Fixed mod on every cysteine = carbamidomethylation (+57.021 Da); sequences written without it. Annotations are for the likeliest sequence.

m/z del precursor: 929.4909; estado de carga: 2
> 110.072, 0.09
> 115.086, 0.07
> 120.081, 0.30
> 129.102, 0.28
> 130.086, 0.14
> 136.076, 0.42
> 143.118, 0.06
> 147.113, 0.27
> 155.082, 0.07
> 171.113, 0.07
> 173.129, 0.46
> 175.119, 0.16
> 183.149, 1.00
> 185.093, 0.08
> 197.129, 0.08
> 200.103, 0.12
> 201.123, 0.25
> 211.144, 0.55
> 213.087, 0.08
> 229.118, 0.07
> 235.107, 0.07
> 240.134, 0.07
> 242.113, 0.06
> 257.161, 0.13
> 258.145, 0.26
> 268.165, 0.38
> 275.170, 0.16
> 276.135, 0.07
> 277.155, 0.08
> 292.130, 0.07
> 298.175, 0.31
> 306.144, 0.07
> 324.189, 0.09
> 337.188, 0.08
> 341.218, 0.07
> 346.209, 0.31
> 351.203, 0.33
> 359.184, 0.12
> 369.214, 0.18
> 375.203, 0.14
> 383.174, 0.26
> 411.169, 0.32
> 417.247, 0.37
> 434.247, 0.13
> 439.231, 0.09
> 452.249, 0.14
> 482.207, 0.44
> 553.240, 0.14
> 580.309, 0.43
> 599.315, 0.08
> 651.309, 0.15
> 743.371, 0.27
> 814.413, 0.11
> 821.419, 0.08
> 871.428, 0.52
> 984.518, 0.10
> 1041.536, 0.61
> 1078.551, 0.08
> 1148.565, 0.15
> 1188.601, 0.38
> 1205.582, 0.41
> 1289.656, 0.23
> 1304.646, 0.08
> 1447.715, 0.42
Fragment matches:
m/z 183.149: int LP-CO
m/z 1041.536: y10
m/z 211.144: int LP
m/z 871.428: y8
m/z 173.129: a2
m/z 580.309: y5
m/z 136.076: imm(Y)
m/z 1447.715: y14
m/z 268.165: int PLG
m/z 1188.601: y11
m/z 417.247: y4
m/z 298.175: b3
m/z 346.209: y3
m/z 120.081: imm(F)
m/z 129.102: y1-H2O
m/z 147.113: y1
m/z 743.371: y6
m/z 258.145: y2-NH3
m/z 201.123: b2
m/z 1289.656: y12
m/z 369.214: int PLGT
m/z 275.170: y2
m/z 375.203: int FGLG
m/z 130.086: y1-NH3
m/z 257.161: y2-H2O
m/z 200.103: int AQ
m/z 814.413: y7
m/z 984.518: y9
m/z 306.144: int TFG
m/z 292.130: int GAY
m/z 235.107: int AY
m/z 171.113: int LG
m/z 143.118: int LG-CO
First choice: SLPLGTTFGLGAYYAAQK 99%
Modifications: none; Share of listed intensity explained: 69%; Backbone bonds with an ion: 15 of 17; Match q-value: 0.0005; Protein: OCIA domain-containing protein 1 isoform X2 (LOC118268843, A0A9R0EJY6); Position in protein: 52-69; Taxon: Spodoptera frugiperda; Order taken from the database: S1-L2, G5-T6

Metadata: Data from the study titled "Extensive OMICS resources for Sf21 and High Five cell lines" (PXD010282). The study covers Spodoptera frugiperda and Trichoplusia ni. Recorded for this sample: strain: Sf21; material: cells; extract: tryptic peptides, high pH reversed-phase prefractionated; method: MaxQuant Andromeda peak list, HCD FTMS. Proteins were cut into peptides with trypsin. Fragments with a clear isotope pattern were recalculated as singly charged ions.